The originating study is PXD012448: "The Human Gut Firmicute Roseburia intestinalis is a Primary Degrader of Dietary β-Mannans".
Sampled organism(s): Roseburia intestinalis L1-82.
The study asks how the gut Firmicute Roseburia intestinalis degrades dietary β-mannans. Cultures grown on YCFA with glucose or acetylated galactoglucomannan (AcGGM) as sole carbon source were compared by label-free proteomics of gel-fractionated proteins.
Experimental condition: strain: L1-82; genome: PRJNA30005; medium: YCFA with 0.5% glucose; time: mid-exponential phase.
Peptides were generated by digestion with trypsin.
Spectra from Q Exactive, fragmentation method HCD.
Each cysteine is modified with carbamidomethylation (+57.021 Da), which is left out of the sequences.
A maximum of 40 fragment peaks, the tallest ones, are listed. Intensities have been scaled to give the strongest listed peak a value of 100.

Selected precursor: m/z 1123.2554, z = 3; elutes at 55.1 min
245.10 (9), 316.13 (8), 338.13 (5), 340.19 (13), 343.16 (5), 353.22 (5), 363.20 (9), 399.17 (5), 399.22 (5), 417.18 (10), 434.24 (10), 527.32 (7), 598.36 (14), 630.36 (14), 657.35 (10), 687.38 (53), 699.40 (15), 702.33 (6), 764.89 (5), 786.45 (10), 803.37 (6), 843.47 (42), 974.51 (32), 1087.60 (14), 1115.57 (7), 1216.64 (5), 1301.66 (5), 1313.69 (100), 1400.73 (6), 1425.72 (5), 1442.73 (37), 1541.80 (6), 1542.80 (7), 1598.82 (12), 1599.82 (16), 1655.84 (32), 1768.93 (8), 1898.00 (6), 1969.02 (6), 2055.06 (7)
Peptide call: AKELGVTPM[Oxidation]ATWVAGALGGVEPEIMGVGPVASTR [0.99]
Calculated mass: 3366.7316 Da | Mass error: +3.8 ppm | Intensity explained: 93% | Bond coverage: 21 of 33 | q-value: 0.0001 | Measured neutral mass: 3366.744 Da
Matched peaks: 245.10 (int PM[Oxidation]) | 316.13 (int PM[Oxidation]A) | 340.19 (int PEI) | 343.16 (int GGVE) | 353.22 (int VGPV) | 363.20 (y3) | 399.22 (int ELGV) | 417.18 (int TPM[Oxidation]A) | 434.24 (y4) | 598.36 (b6) | 630.36 (y6) | 657.35 (y13^2) | 687.38 (y7) | 699.40 (b7) | 702.33 (int PM[Oxidation]ATWV) | 764.89 (b15^2) | 786.45 (y8) | 843.47 (y9) | 974.51 (y10) | 1087.60 (y11) | 1115.57 (b11) | 1216.64 (y12) | 1301.66 (b12) | 1313.69 (y13) | 1400.73 (b13) | 1442.73 (y14) | 1541.80 (y15) | 1542.80 (y15 M+1) | 1598.82 (y16) | 1599.82 (b16) | 1655.84 (y17) | 1768.93 (y18) | 2055.06 (b21)